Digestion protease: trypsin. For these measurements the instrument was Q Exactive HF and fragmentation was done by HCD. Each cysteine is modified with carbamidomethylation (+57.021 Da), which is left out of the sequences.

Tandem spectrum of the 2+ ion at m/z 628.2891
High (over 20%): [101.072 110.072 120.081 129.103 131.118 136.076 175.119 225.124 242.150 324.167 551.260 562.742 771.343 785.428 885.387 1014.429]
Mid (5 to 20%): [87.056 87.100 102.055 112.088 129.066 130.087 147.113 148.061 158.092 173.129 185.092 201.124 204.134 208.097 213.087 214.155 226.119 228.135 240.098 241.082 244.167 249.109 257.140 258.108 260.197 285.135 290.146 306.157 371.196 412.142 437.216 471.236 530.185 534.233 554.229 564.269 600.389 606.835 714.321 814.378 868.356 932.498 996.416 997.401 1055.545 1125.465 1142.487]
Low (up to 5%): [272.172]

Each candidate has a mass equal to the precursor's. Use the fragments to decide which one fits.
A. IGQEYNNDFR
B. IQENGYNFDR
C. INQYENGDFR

Answer: B
Ion types: b and y; matched: 4 for A, 11 for B and 4 for C.

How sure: 99%
Interpreted peaks: 87.06 is imm. N, 101.07 is imm. Q, 102.06 is imm. E, 112.09 is imm. R-17, 120.08 is imm. F, 136.08 is imm. Y, 158.09 is y1-17, 175.12 is y1, 214.16 is a2, 225.12 is b2-17, 240.10 is internal QE-18, 242.15 is b2, 258.11 is internal QE, 290.15 is y2, 371.20 is b3, 437.22 is y3, 534.23 is y4-17, 551.26 is y4, 562.74 is y9-18^2, 714.32 is y5, 771.34 is y6, 868.36 is y7-17, 885.39 is y7, 996.42 is y8-18, 997.40 is y8-17, 1014.43 is y8, 1125.47 is y9-17, 1142.49 is y9